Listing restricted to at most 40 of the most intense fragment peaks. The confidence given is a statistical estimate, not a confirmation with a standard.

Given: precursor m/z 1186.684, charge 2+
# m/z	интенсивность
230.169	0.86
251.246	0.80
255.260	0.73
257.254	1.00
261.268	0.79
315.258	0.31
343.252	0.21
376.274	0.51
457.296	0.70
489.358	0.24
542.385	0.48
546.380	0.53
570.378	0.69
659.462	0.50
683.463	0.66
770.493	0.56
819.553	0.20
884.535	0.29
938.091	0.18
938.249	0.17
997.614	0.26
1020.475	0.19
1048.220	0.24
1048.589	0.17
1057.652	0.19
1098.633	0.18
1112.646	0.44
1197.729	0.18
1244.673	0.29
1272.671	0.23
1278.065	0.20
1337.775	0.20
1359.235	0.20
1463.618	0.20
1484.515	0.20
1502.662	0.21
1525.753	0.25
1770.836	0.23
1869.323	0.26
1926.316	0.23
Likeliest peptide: [TMT6plex]-LNIISNLDC[Carbamidomethyl]VNEVIGIK[TMT6plex] 99%
Calculated monoisotopic mass: 2371.3551 Da
Matched intensity: 52%
Bond coverage: 13 of 16
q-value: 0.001
Protein's organism: Mytilus galloprovincialis
Neutral mass: 2371.353 Da
Order not fixed by the main ion series: V10-V13
Annotated peaks:
intact tag: 230.17
a1+: 315.26
b1+: 343.25
y1+: 376.27
b2+: 457.30
y2+: 489.36
a3+: 542.39
y3+: 546.38
b3+: 570.38
y4+: 659.46
b4+: 683.46
b5+: 770.49
b6+: 884.54
b7+: 997.61
b8+: 1112.65
a9+: 1244.67
b9+: 1272.67

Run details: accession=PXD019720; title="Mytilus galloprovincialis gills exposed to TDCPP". The sample is from Mytilus galloprovincialis. Recorded for this sample: run type: fraction series; material: gills; mixed conditions: control, solvent control (acetone) and TDCPP 10 µg/L at 7 and 28 days; extract: high pH reversed-phase peptide fraction; fraction: fraction 7. Proteins were proteolysed with trypsin. The mass spectrometer was LTQ Orbitrap Elite.